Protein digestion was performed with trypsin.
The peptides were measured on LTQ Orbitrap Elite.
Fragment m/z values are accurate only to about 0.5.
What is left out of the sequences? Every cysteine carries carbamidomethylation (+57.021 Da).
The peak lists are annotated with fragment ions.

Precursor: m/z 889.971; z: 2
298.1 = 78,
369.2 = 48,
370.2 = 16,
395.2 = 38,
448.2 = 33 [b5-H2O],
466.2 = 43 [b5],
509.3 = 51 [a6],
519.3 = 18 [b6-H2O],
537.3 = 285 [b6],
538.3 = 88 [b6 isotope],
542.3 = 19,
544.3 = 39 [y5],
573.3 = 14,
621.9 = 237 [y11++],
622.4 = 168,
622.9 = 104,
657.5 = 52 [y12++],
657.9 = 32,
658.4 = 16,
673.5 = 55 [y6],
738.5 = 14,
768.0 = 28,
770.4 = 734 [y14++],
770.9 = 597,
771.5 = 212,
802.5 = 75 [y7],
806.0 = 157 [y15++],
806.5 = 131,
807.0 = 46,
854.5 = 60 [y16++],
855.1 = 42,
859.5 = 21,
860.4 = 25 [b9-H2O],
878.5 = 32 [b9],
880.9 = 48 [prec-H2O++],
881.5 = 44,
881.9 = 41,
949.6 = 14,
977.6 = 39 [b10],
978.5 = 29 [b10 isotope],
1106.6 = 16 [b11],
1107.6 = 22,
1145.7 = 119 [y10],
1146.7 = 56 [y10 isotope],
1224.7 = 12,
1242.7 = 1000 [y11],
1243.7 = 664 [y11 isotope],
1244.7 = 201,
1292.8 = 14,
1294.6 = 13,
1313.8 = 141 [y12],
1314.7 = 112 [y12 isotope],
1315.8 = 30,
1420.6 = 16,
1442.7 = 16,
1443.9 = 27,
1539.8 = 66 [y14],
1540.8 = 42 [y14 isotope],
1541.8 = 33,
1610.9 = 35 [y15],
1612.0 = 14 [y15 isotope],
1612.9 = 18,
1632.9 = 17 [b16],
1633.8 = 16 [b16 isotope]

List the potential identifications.
APAPEAPPFVEEGQLVK (prob. 99%)

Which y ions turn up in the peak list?
y5, y6, y7, y10, y11, y12, y14, y15 and y16.

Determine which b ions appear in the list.
b5, b6, b9, b10, b11 and b16.

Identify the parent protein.
Biotin carboxyl carrier protein of acetyl-CoA carboxylase (BAE30_06640, A0A1E7YWR2), residues 100 to 116 (shared; other genes: 1).

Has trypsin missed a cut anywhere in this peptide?
There are none.